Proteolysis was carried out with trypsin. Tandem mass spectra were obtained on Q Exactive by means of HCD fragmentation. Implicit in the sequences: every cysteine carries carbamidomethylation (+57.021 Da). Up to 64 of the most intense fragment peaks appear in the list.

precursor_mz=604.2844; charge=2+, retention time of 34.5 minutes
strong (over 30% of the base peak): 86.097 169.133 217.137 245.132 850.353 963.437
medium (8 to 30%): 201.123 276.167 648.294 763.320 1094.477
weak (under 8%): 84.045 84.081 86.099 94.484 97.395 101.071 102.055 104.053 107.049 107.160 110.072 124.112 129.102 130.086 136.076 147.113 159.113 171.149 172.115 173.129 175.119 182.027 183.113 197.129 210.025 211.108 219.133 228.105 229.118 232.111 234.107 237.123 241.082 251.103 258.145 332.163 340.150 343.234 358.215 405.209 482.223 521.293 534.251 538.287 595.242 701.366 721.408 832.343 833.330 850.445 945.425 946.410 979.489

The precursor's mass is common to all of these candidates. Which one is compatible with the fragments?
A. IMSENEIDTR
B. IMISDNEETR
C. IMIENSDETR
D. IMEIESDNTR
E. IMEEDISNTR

Answer: B (IMISDNEETR).

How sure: 99%
Labelled peaks: 84.045: imm. E-H2O, 86.097: imm. L/I, 102.055: imm. E, 104.053: imm. M, 173.129: internal-IS-CO, 175.119: y1, 183.113: internal-IS-H2O, 201.123: internal-IS, 217.137: a2, 245.132: b2, 276.167: y2, 332.163: internal-MIS, 358.215: b3, 405.209: y3, 482.223: y8 2+, 534.251: y4, 648.294: y5, 763.320: y6, 832.343: y7-H2O, 833.330: y7-NH3, 850.353: y7, 945.425: y8-H2O, 946.410: y8-NH3, 963.437: y8, 1094.477: y9